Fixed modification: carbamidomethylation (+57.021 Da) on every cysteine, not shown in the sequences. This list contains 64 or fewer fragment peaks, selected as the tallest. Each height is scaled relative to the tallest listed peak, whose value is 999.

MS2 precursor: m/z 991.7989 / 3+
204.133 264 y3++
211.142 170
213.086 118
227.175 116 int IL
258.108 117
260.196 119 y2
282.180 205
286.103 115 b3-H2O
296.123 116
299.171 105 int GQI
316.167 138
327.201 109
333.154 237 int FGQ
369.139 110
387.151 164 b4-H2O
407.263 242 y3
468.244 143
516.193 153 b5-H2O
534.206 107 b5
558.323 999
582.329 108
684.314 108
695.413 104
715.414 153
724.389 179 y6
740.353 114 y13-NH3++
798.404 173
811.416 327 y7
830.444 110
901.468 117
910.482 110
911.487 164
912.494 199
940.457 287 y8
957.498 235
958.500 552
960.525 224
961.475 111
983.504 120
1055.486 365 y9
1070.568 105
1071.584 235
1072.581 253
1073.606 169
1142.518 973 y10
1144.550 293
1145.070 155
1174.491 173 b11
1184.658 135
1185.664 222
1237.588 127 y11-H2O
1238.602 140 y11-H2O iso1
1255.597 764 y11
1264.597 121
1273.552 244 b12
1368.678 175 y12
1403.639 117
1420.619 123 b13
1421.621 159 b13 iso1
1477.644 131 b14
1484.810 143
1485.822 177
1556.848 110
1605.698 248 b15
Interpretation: SDTTELDSSHTVFGQILSDESSTEFLK [0.99]
Modified residues: none | Chemical formula: C127H197N31O51 | Calculated mass: 2972.3775 Da | Explained intensity: 47% | Bonds covered: 14 of 26 | Protein's organism: Phaeodactylum tricornutum | Neutral mass: 2972.375 Da | Order not shown by the fragments: S1-E5, L6-T11, S22-E24, L26-K27
Probably mixed in: DTPLAGELLIGADGVPTGVGK/2 at m/z 990.54, with 558.323: y6, 684.314: b7, 910.482: b9, 957.498: y11

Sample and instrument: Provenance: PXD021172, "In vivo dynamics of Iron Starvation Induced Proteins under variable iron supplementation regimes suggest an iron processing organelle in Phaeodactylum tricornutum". Sampled organism(s): Phaeodactylum tricornutum. Recorded for this sample: material: cells. Proteolysis: trypsin. What were the spectra measured on? Q Exactive Plus.